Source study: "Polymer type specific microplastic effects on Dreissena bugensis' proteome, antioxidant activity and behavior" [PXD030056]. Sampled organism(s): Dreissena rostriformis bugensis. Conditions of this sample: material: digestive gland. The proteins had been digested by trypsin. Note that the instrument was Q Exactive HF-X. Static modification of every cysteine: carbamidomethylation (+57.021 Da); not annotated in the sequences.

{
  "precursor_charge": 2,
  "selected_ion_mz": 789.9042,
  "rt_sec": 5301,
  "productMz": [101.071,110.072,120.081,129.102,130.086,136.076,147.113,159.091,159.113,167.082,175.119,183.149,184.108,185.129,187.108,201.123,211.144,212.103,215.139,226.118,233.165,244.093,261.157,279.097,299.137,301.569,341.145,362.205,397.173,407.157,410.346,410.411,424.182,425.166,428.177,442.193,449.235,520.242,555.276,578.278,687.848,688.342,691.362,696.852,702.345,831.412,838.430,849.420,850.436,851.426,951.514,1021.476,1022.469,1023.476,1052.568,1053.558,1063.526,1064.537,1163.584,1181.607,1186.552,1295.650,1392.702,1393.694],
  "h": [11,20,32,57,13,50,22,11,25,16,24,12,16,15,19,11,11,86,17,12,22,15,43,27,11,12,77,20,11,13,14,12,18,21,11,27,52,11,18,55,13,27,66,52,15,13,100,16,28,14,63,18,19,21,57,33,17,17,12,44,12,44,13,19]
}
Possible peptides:
- VSPNETLFLESTNK 99%
Modified residues: none | Calculated monoisotopic mass: 1577.7937 Da | Bond coverage: 12 of 13 | Protein match: Ras-related GTP-binding protein C (DPMN_109028, A0A9D4K9J7) | Residues: 64-77 | Neutral mass: 1577.794 Da
Peak labels: {"y7": 838.43, "int PN": 212.10, "int PNE": 341.15, "y6": 691.36, "y8": 951.51, "y9": 1052.57, "y1-H2O": 129.10, "y5": 578.28, "y12++": 696.85, "y4": 449.24, "y11": 1295.65, "y10": 1181.61, "y2": 261.16, "Imm-F": 120.08, "int PNET": 442.19, "y12-NH3++": 688.34, "a2": 159.11, "y1": 147.11, "y3": 362.21, "b2": 187.11, "y12 13C": 1393.69, "int PNETL": 555.28, "int TL": 215.14, "int PN-CO": 184.11, "int NE": 244.09, "int PNETLF": 702.35, "y1-NH3": 130.09, "y12": 1392.70, "y12-H2O++": 687.85, "y10-H2O": 1163.58, "int SPNE": 428.18, "int SPN": 299.14}